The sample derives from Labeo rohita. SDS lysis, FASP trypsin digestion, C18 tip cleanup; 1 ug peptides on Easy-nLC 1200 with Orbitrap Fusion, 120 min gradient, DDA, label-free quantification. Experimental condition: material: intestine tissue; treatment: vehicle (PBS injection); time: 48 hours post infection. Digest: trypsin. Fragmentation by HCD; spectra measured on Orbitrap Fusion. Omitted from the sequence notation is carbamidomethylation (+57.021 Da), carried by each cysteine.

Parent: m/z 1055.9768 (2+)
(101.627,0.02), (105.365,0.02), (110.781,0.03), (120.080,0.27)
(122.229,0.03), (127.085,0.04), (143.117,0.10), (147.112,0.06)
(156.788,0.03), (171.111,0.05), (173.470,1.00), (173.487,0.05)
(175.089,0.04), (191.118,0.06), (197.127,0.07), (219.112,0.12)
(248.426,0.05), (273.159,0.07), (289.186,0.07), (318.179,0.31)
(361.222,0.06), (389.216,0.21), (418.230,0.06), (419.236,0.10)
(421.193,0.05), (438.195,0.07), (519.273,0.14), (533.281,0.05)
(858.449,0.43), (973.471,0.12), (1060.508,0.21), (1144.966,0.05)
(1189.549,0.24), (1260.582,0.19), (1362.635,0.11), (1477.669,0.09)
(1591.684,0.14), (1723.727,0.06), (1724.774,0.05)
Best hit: AVFAMDDTAESDPLETEAAK (99%)
Modified residues: none
Molecular formula: C89H139N21O36S
Calculated mass: 2109.9412 Da
Share of listed intensity explained: 58%
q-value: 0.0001
Protein: Succinyl-CoA synthetase beta chain (ROHU_023556, A0A498MPS1)
Protein positions: 132-151
Taxon: Labeo rohita
Measured neutral mass: 2109.939 Da
Order not fixed by the main ion series: A1-V2, D6-T8, P13-E15
Annotated peaks: 147.112 = y1, 289.186 = y3, 418.230 = y4, 519.273 = y5, 858.449 = y8, 973.471 = y9, 1060.508 = y10, 1189.549 = y11, 1260.582 = y12, 1591.684 = y15, 171.111 = b2, 318.179 = b3, 389.216 = b4, 143.117 = a2, 361.222 = a4, 191.118 = FA-CO internal, 219.112 = FA internal, 120.080 = imm(F)